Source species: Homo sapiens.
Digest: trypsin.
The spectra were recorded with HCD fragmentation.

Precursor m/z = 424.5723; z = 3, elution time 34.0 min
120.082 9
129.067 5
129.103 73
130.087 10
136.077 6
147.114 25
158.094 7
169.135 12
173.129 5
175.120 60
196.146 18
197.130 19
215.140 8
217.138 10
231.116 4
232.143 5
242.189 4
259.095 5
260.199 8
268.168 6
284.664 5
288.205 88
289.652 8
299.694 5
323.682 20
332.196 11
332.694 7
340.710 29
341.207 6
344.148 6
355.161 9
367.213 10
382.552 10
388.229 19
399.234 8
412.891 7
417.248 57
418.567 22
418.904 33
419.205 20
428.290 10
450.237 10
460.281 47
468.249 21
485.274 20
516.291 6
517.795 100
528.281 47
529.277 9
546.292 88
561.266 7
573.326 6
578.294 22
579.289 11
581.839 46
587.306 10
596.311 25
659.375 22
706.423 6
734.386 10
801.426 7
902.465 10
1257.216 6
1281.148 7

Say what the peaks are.
546.292 is y4, 288.205 is y2, 175.120 is y1, 417.248 is y3, 528.281 is y4-H2O, 418.904 is prec-H2O+++ iso1, 596.311 is b5-NH3, 418.567 is prec-H2O+++, 659.375 is y5, 468.249 is b4-NH3, 485.274 is b4, 902.465 is y7, 399.234 is y3-H2O, 158.094 is y1-NH3

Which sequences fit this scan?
{"QLKDQLQ(deam)EIR": "99%"}